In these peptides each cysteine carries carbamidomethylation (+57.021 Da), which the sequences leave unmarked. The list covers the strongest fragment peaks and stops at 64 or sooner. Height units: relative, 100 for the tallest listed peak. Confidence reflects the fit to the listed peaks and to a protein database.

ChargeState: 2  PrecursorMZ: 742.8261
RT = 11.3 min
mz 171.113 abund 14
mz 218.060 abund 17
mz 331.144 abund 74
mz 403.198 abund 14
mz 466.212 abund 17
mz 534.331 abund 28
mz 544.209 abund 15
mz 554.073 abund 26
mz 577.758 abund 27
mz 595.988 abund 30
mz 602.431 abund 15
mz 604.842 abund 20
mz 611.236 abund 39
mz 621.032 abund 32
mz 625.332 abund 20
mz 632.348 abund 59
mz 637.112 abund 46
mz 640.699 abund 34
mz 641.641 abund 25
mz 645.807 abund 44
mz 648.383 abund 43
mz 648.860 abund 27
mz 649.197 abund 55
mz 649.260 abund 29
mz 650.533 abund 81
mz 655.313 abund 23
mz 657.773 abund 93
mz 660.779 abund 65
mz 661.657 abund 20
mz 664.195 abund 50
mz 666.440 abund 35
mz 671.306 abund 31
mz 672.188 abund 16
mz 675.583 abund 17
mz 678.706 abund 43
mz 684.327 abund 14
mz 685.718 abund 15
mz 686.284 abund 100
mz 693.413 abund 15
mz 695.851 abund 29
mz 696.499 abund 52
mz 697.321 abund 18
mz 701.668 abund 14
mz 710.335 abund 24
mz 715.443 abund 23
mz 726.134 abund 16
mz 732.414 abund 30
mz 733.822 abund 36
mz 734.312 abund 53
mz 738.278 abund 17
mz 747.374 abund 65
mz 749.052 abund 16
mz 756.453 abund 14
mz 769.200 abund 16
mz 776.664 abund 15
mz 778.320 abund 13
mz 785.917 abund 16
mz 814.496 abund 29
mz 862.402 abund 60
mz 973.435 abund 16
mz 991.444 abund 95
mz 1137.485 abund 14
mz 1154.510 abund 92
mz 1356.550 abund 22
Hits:
1) LGCYEDDTNRNK (confidence 0.99)
Modifications: only the fixed ones | Bond coverage: 7 of 11 | Protein: Heat shock protein 90, putative (TGME49_244560, A0A125YHZ8) | Protein positions: 541-552 | Neutral mass: 1483.638 Da | Order not shown by the fragments: T8-K12
Peak identities:
b2	171.113
internal GC	218.060
b3	331.144
y9++	577.758
y5	632.348
y10-NH3++	649.260
y10++	657.773
y11++	686.284
precursor-H2O++	733.822
precursor-NH3++	734.312
b6	738.278
y6	747.374
y7	862.402
y8-H2O	973.435
y8	991.444
y9-NH3	1137.485
y9	1154.510

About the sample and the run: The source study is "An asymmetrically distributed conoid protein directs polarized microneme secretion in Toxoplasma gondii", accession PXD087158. This one is from Toxoplasma gondii ME49. Sample conditions: extract: streptavidin enrichment of biotinylated proteins, in-gel tryptic digest. Protease used: trypsin.